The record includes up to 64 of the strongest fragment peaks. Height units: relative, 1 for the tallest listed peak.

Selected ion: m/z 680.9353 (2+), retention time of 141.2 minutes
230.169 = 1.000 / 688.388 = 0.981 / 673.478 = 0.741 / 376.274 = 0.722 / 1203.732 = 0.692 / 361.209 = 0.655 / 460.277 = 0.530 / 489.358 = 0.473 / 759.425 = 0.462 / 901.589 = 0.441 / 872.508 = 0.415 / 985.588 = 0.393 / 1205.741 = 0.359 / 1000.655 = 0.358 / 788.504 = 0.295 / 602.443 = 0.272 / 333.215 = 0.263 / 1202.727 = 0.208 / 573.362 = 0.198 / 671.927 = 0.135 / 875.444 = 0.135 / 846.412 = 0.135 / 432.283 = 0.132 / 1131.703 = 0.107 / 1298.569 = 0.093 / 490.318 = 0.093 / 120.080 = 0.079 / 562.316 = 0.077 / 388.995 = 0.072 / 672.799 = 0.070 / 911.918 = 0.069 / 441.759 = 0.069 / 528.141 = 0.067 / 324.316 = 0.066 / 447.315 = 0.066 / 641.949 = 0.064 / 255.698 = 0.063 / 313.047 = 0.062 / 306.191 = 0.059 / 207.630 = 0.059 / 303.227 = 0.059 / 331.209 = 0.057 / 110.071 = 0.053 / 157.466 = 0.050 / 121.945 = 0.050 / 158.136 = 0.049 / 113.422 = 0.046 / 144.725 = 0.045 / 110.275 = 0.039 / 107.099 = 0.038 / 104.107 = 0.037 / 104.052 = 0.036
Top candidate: [TMT6plex]-MVLDALIK[TMT6plex] (confident, 99%)
Mods: a TMT 6/10/11-plex tag on the N-terminus and a TMT 6/10/11-plex tag on K8; Chemical formula: C57[13C]8H115N11[15N]2O15S; Calculated monoisotopic mass: 1359.8565 Da; Precursor mass error: -0.4 ppm; Share of listed intensity explained: 72%; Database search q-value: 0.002; Protein: Succinate dehydrogenase [ubiquinone] iron-sulfur subunit, mitochondrial (SDHB, A0ABI7ZAK4); Location: 72-79; Species: Felis catus; Observed mass: 1359.856 Da; Order not shown by the fragments: none
Annotated peaks: 104.052 -> immonium M, 230.169 -> cleaved tag, 333.215 -> a1, 361.209 -> b1, 376.274 -> y1, 432.283 -> a2, 460.277 -> b2, 489.358 -> y2, 573.362 -> b3, 602.443 -> y3, 671.927 -> parent-H2O 2+, 673.478 -> y4, 688.388 -> b4, 759.425 -> b5, 788.504 -> y5, 872.508 -> b6, 901.589 -> y6, 985.588 -> b7, 1000.655 -> y7

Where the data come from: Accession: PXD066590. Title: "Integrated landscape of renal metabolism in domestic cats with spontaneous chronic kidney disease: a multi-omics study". The origin of the sample is Felis catus. Experimental condition: material: kidney cortex. Protein cleavage by trypsin. Mass spectrometer used: Orbitrap Fusion Lumos.